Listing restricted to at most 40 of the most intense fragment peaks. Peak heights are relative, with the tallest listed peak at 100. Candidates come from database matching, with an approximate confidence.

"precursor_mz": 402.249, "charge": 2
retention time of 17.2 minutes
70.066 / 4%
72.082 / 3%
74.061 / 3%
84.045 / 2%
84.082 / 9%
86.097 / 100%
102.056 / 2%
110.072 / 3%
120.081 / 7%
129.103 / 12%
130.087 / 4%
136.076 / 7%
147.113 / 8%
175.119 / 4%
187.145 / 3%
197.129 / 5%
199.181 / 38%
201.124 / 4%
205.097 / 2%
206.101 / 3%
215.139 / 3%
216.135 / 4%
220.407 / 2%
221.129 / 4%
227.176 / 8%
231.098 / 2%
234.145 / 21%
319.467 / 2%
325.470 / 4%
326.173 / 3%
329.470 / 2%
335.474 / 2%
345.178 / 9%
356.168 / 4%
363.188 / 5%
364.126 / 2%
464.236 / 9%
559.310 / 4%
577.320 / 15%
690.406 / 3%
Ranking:
- LILTESK (0.99)
Molecular formula: C36H66N8O12
Cleavages seen: 6 of 6
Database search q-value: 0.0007
From protein: 40S ribosomal protein S15 (PF3D7_1358800, Q8IDB0)
Protein positions: 115-121
Precursor neutral mass: 802.483 Da
Order not fixed by the main ion series: none
Peak annotations:
| m/z | ion |
|---|---|
| 86.097 | imm. L/I |
| 199.181 | a2 |
| 234.145 | y2 |
| 577.320 | y5 |
| 129.103 | y1-H2O |
| 464.236 | y4 |
| 345.178 | y3-H2O |
| 84.082 | imm. K-NH3 |
| 147.113 | y1 |
| 227.176 | b2 |
| 197.129 | int(LT-H2O) |
| 363.188 | y3 |
| 130.087 | y1-NH3 |
| 216.135 | y2-H2O |
| 559.310 | y5-H2O |
| 215.139 | int(LT) |
| 187.145 | int(LT-CO) |
| 690.406 | y6 |
| 74.061 | imm. T |
| 84.045 | imm. E-H2O |
| 102.056 | imm. E |
| 231.098 | int(TE) |

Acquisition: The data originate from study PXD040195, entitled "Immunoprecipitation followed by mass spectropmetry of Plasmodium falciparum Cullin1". The sample was obtained from Plasmodium falciparum 3D7. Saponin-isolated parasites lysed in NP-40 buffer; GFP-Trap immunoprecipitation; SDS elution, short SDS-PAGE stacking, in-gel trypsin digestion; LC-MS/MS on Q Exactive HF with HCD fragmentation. Sample conditions: material: parasite lysate (asexual erythrocytic stages); genotype: GFP-expressing control; treatment: GFP-Trap immunoprecipitation; time: asynchronous culture; medium: RPMI 1640-albumax with human erythrocytes; extract: GFP-Trap eluate, in-gel tryptic digest. Cleaved with trypsin. Instrument and fragmentation method: Q Exactive HF, HCD.